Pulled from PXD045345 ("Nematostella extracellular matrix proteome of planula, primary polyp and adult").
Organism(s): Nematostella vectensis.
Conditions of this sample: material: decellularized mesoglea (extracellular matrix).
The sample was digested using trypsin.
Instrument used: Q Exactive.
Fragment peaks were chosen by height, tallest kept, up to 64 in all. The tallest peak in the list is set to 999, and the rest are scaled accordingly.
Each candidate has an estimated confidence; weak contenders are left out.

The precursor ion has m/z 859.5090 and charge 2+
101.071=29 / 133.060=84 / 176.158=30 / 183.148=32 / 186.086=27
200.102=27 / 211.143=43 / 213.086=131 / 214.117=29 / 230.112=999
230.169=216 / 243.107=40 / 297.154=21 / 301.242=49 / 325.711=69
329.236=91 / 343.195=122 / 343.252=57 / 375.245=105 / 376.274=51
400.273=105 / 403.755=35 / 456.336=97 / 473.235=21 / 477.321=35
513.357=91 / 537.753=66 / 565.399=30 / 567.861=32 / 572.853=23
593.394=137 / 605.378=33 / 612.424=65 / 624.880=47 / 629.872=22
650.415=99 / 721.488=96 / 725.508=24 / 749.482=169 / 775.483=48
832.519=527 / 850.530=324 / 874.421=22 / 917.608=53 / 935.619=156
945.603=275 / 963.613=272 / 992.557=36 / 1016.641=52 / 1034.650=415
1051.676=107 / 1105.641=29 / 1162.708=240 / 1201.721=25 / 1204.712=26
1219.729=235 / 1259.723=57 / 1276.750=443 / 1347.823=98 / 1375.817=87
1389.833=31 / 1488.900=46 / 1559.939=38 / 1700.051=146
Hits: {"[TMT6plex]-LLHGVTIAQGGVLPN": "99%"}
Mods: a TMT 6/10/11-plex tag on the N-terminus | Bond coverage: 14 of 14 | Neutral mass: 1717.003 Da | Residues whose order the peaks leave open: none
Explained peaks:
101.071=29 [imm. Q] / 133.060=84 [y1] / 176.158=30 [none] / 183.148=32 [int LP-CO] / 186.086=27 [int QG]
200.102=27 [int AQ] / 211.143=43 [int LP] / 213.086=131 [y2-NH3] / 214.117=29 [int GGV] / 230.112=999 [y2]
230.169=216 [cleaved tag] / 243.107=40 [int QGG] / 297.154=21 [none] / 301.242=49 [none] / 325.711=69 [none]
329.236=91 [none] / 343.195=122 [y3] / 343.252=57 [b1] / 375.245=105 [none] / 376.274=51 [none]
400.273=105 [none] / 403.755=35 [none] / 456.336=97 [b2] / 473.235=21 [none] / 477.321=35 [none]
513.357=91 [none] / 537.753=66 [none] / 565.399=30 [a3] / 567.861=32 [none] / 572.853=23 [b9-H2O^2]
593.394=137 [b3] / 605.378=33 [none] / 612.424=65 [none] / 624.880=47 [none] / 629.872=22 [b11-H2O^2]
650.415=99 [b4] / 721.488=96 [a5] / 725.508=24 [none] / 749.482=169 [b5] / 775.483=48 [none]
832.519=527 [b6-H2O] / 850.530=324 [b6] / 874.421=22 [none] / 917.608=53 [none] / 935.619=156 [a7]
945.603=275 [b7-H2O] / 963.613=272 [b7] / 992.557=36 [none] / 1016.641=52 [b8-H2O] / 1034.650=415 [b8]
1051.676=107 [none] / 1105.641=29 [none] / 1162.708=240 [b9] / 1201.721=25 [b10-H2O] / 1204.712=26 [none]
1219.729=235 [b10] / 1259.723=57 [b11-NH3] / 1276.750=443 [b11] / 1347.823=98 [a12] / 1375.817=87 [b12]
1389.833=31 [none] / 1488.900=46 [b13] / 1559.939=38 [none] / 1700.051=146 [none]